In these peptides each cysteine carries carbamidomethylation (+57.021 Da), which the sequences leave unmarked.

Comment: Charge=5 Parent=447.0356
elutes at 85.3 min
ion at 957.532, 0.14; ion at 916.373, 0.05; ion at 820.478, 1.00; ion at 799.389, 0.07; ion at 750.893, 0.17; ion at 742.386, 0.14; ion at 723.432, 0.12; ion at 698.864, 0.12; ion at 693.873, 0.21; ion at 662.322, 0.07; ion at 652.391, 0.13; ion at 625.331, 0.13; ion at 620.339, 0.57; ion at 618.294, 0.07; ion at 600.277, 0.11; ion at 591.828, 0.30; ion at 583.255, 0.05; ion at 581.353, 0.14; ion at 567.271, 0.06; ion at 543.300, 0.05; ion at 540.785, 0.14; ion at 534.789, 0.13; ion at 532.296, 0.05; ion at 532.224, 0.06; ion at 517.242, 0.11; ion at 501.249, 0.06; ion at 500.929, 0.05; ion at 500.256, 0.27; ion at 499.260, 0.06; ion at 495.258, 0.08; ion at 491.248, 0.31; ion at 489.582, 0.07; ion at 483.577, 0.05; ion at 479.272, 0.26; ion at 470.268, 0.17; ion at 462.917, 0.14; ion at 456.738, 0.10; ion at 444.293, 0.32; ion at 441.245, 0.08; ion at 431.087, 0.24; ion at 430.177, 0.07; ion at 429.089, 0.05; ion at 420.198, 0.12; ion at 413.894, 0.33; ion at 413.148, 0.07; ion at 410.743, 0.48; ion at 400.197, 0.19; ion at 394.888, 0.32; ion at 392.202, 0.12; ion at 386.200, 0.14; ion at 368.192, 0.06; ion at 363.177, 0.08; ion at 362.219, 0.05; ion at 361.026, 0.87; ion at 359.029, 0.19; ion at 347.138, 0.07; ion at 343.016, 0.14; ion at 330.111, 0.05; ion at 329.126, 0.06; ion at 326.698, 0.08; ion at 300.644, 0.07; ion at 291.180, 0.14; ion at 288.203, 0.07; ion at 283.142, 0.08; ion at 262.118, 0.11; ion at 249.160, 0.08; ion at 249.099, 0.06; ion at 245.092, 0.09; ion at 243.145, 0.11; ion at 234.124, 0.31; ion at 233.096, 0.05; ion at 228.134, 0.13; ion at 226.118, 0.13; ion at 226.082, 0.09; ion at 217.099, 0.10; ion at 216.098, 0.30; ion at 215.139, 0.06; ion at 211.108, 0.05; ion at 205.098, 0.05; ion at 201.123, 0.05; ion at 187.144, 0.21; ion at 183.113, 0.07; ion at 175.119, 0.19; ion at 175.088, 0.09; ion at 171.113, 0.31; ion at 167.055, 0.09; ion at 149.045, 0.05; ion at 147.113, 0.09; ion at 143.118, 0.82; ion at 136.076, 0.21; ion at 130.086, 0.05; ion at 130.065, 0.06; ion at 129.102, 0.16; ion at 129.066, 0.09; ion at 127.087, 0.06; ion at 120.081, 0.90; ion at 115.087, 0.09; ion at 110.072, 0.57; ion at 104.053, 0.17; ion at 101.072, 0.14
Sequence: AVTNMTLNFGPQHPAAHGVLR
ID confidence: 99%
Mass error: -0.6 ppm
Explained intensity: 66%
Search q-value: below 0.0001
Source protein: NADH dehydrogenase [ubiquinone] iron-sulfur protein 2, mitochondrial (Ndufs2, Q91WD5)
Residues: 76-96
Order not shown by the fragments: A1-V2, T3-N4, G18-V19
Annotated peaks: {"y1": 175.119, "y2": 288.203, "y4": 444.293, "y5": 581.353, "y5²⁺": 291.180, "y6": 652.391, "y6²⁺": 326.698, "y7": 723.432, "y7²⁺": 362.219, "y8": 820.478, "y8²⁺": 410.743, "y9": 957.532, "y9²⁺": 479.272, "y10²⁺": 543.300, "y11²⁺": 591.828, "y11³⁺": 394.888, "y12²⁺": 620.339, "y12³⁺": 413.894, "y13²⁺": 693.873, "y13³⁺": 462.917, "y14²⁺": 750.893, "y14³⁺": 500.929, "b2": 171.113, "b4": 386.200, "b5": 517.242, "b6": 618.294, "y10-NH3²⁺": 534.789, "y14-NH3²⁺": 742.386, "b4-H2O": 368.192, "b6-H2O": 600.277, "a2": 143.118, "internal VT-H2O": 183.113, "internal TL-CO": 187.144, "internal VT": 201.123, "internal FG": 205.098, "internal TL": 215.139, "internal TN": 216.098, "internal PQ": 226.118, "internal LN": 228.134, "internal MT": 233.096, "internal NF-CO": 234.124, "internal NF": 262.118, "internal GPQ": 283.142, "internal TNM-H2O": 329.126, "internal TNM": 347.138, "internal PQH": 363.177, "internal GPQH": 420.198, "immonium Q": 101.072, "immonium M": 104.053, "immonium H": 110.072, "immonium F": 120.081}

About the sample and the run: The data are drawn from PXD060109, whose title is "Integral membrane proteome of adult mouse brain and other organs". The biological material was derived from Mus musculus. Sample details: genotype: wild type; material: heart; extract: integral membrane fraction (carbonate-extracted); time: adult. Digest: trypsin.